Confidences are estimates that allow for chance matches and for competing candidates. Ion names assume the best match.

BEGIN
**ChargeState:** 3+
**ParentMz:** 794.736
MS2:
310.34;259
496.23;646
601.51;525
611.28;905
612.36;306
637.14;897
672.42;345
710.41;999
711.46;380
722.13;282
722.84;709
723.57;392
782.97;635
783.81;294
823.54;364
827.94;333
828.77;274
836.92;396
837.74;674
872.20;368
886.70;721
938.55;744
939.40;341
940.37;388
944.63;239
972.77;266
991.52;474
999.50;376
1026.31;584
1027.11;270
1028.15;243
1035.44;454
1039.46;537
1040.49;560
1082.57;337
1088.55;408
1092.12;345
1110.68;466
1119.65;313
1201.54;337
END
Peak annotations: {"310.34": "y2", "496.23": "y4", "611.28": "y5", "710.41": "y6", "823.54": "y7", "938.55": "y8", "1039.46": "y9", "1110.68": "y10", "999.50": "y19(2+)", "1035.44": "y20(2+)", "1088.55": "b11", "1201.54": "b12", "601.51": "b12(2+)", "637.14": "b13(2+)", "672.42": "b14(2+)", "722.84": "b15(2+)", "836.92": "b17(2+)", "886.70": "b18(2+)", "972.77": "b20(2+)", "612.36": "y5 M+1", "711.46": "y6 M+1", "939.40": "y8 M+1"}
Sequence: VTIATVDTATDLAATDLVDGEYK (99%)
Bond coverage: 13 of 22 | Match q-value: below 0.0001

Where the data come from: Organisms in this study: Bathymodiolus thermophilus and Bathymodiolus azoricus. Peptides were produced with trypsin as the protease. MS2 resolution: low (0.5 m/z tolerance).